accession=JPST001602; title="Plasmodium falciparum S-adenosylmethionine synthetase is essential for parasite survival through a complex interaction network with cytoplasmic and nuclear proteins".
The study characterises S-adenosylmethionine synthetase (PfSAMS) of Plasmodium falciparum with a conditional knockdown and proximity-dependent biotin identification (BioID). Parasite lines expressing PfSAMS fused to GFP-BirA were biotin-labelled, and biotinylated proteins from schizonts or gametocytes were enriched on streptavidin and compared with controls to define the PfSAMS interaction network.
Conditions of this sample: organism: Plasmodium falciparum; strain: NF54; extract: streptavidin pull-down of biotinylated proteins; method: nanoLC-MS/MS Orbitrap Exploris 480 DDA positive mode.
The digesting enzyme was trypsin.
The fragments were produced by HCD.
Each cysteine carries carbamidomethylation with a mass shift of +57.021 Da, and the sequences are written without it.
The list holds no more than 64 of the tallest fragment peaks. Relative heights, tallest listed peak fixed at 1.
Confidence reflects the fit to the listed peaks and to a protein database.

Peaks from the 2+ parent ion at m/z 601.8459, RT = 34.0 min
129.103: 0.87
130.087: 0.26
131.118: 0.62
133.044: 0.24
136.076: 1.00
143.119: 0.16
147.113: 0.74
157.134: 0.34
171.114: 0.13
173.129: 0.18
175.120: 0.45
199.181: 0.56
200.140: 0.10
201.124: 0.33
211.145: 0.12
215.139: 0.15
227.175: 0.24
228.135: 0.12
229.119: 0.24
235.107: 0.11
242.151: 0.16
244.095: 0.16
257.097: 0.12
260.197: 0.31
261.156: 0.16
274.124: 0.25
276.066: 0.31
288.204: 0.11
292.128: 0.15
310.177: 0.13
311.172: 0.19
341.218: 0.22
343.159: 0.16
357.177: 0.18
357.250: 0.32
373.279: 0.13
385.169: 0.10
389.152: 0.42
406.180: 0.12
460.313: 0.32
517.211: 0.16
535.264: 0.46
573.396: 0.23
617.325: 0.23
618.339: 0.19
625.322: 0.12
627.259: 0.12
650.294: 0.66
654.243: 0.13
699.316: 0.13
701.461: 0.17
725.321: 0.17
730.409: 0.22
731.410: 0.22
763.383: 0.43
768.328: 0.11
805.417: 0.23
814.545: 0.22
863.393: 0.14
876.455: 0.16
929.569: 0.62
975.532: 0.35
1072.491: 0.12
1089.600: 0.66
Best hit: ICDLQISILK, 99%
Elemental formula: C53H95N13O16S | Mass error: +2.7 ppm | Precursor neutral mass: 1201.677 Da | Order not fixed by the main ion series: none
Peak identities: y1+ 147.113, y2+ 260.197, y3+ 373.279, y4+ 460.313, y5+ 573.396, y6+ 701.461, y7+ 814.545, y8+ 929.569, y9+ 1089.600, b2+ 274.124, b3+ 389.152, y1-H2O+ 129.103, y1-NH3+ 130.087, int. DLQ 357.177, int. CDLQ 517.211, imm. C(cam) 133.044